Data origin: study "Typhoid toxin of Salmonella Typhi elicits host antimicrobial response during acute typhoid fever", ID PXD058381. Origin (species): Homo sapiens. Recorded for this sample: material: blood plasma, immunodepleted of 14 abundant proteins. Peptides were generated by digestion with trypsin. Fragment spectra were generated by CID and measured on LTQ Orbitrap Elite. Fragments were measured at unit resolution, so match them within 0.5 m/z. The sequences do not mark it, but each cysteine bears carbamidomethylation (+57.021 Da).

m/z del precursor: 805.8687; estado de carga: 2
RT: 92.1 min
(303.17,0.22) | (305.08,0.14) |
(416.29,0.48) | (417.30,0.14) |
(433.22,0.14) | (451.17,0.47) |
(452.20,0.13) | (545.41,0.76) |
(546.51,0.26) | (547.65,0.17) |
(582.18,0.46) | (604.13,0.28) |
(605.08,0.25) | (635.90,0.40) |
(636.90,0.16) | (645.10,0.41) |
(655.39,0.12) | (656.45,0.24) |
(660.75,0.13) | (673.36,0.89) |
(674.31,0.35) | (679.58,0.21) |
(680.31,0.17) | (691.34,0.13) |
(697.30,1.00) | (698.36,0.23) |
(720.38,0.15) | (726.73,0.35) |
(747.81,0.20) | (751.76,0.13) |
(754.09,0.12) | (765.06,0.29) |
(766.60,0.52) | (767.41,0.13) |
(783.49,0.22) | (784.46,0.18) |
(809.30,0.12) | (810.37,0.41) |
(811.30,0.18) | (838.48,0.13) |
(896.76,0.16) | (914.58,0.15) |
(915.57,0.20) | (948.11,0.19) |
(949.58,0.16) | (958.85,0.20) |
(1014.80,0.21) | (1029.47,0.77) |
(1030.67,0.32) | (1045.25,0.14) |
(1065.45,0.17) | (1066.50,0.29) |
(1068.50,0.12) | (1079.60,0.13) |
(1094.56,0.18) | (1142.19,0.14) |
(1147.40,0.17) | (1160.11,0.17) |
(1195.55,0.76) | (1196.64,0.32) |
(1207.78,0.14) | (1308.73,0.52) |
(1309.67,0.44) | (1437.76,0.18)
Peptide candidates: {"[Formyl]-MYQMDIQQELQR": "90%"}
Modified residues: formylation on the N-terminus
Molecular formula: C67H107N19O23S2
Theoretical neutral mass: 1609.7229 Da
Intensity explained: 62%
Bonds covered: 10 of 11
Neutral mass: 1609.723 Da
Explained peaks: 303.17 y2+, 305.08 b2-H2O+, 416.29 y3+, 417.30 y3+ M+1, 433.22 b3-H2O+, 451.17 b3+, 452.20 b3+ M+1, 545.41 y4+, 546.51 y4+ M+1, 582.18 b4+, 645.10 y10++, 655.39 y5-H2O+, 656.45 y5-NH3+, 673.36 y5+, 674.31 y5+ M+1, 680.31 b5-NH3+, 697.30 b5+, 698.36 b5+ M+1, 726.73 y11++, 783.49 y6-H2O+, 810.37 b6+, 811.30 b6+ M+1, 914.58 y7+, 1029.47 y8+, 1066.50 b8+, 1195.55 b9+, 1196.64 b9+ M+1, 1308.73 b10+, 1309.67 b10+ M+1